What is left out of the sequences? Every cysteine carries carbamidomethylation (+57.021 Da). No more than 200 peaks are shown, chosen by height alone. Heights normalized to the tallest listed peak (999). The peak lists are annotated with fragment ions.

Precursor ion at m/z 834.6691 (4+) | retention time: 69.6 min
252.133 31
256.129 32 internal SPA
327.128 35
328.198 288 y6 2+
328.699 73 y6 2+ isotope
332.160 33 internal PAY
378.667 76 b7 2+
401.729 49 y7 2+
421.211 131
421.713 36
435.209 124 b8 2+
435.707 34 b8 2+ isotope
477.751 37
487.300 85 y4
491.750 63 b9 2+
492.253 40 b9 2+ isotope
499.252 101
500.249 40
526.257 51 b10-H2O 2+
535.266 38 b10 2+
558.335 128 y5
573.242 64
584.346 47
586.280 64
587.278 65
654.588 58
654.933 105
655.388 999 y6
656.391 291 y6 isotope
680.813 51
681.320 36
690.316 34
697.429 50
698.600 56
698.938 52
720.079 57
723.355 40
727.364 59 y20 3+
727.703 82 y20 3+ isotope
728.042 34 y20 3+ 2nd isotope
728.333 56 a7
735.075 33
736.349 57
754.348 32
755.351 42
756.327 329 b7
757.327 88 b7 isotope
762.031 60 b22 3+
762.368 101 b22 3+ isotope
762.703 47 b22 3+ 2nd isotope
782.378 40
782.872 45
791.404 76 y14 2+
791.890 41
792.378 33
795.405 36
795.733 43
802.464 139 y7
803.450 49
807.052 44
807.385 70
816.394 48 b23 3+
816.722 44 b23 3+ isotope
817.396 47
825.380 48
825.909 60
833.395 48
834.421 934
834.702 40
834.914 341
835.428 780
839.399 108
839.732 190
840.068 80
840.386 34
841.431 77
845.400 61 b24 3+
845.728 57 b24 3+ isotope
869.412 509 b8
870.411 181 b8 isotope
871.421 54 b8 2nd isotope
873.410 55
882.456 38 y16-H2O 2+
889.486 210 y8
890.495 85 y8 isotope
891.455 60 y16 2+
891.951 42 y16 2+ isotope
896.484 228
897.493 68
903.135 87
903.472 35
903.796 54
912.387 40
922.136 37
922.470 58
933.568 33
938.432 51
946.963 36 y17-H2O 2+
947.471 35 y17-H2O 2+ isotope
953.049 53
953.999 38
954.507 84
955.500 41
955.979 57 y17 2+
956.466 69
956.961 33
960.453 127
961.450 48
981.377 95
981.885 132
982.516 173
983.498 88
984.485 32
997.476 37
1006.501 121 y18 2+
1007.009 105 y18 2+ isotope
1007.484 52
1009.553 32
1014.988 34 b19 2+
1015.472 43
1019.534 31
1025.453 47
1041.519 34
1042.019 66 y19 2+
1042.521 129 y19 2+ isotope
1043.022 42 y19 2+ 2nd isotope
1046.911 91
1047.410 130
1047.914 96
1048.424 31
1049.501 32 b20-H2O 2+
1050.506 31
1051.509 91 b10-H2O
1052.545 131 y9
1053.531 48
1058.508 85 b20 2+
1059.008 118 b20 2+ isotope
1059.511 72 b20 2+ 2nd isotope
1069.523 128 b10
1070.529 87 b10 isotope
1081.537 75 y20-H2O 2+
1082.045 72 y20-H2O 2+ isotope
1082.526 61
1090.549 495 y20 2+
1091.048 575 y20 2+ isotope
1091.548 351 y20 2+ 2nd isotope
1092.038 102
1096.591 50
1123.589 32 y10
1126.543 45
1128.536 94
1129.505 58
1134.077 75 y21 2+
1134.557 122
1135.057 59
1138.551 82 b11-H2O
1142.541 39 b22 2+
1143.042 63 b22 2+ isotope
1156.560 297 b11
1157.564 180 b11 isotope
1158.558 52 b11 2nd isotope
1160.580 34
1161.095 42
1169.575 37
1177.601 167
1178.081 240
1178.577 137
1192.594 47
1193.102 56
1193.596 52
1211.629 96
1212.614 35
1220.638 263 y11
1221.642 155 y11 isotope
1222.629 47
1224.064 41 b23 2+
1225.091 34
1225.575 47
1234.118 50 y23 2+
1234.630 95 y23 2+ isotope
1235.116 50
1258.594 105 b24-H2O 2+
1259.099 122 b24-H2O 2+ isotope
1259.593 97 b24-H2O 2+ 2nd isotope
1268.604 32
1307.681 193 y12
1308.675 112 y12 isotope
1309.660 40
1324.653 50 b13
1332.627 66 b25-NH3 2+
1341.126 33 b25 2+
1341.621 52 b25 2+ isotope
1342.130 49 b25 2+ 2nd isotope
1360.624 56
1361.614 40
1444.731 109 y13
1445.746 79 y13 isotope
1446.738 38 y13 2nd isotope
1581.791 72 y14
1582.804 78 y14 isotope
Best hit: SDDRPNALLSSPATETVHHSPAYSFPAAIQR
Certainty: 0.99
Could also be: none in contention
Formula: C145H223N43O48
Precursor error: +4.3 ppm
Intensity explained: 54%
Cleavages seen: 20 of 30
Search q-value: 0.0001
Neutral mass: 3334.647 Da
Order not shown by the fragments: S1-A7, T16-V17, A28-R31

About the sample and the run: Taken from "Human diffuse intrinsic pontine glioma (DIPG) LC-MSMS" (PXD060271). Origin (species): Homo sapiens. The sample: material: cells; extract: anti-Flag immunoprecipitation. Protease for the digest: trypsin. Instrument: Q Exactive HF, HCD.